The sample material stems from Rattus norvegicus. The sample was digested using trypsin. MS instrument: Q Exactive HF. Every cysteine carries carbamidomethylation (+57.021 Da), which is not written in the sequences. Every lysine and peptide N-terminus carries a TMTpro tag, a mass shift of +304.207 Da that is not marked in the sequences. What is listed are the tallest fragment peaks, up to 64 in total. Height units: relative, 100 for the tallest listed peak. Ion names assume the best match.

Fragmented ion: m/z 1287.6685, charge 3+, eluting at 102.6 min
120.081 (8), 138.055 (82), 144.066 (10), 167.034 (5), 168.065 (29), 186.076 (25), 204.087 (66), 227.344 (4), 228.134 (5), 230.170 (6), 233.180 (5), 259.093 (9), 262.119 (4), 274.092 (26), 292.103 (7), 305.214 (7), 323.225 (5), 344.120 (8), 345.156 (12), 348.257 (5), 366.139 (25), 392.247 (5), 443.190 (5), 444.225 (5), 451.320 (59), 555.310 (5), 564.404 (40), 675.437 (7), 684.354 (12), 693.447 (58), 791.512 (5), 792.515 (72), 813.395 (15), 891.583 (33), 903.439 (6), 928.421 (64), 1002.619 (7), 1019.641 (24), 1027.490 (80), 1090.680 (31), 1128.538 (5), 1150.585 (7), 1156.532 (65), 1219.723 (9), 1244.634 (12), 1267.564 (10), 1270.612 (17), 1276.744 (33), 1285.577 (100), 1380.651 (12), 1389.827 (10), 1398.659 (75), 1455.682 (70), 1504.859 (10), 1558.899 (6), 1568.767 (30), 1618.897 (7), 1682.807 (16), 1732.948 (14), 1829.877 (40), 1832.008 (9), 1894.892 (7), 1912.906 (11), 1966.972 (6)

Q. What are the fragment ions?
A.
  451.320 y1+ +K
  564.404 y2+ +L
  693.447 y3+ +E
  792.515 y4+ +V
  891.583 y5+ +V
  1019.641 y6+ +Q
  1090.680 y7+ +A
  1219.723 y8+ +E
  1276.744 y9+ +G
  1389.827 y10+ +L
  1504.859 y11+ +D
  1618.897 y12+ +N
  1732.948 y13+ +N
  1832.008 y14+ +V
  392.247 b1+ +S
  555.310 b2+ +Y
  684.354 b3+ +E
  813.395 b4+ +E
  928.421 b5+ +D
  1027.490 b6+ +V
  1156.532 b7+ +E
  1285.577 b8+ +E
  1398.659 b9+ +L
  1455.682 b10+ +G
  1568.767 b11+ +L
  1682.807 b12+ +N
  1829.877 b13+ +F
  675.437 y3-H2O+
  1002.619 y6-NH3+
  1267.564 b8-H2O+
  1380.651 b9-H2O+
  1912.906 b14-H2O+
  1128.538 a7+
  228.134 int LN
  259.093 int EE
  262.119 int NF
  344.120 int NND
  443.190 int VNND
  120.081 Imm-F
  305.214 whole tag

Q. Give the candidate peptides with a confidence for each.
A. SYEEDVEELGLNFTVVNNDLGEAQVVELK
ID confidence: high, 99%

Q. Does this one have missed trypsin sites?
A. No missed sites.

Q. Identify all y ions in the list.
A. y1, y2, y3, y4, y5, y6, y7, y8, y9, y10, y11, y12, y13 and y14.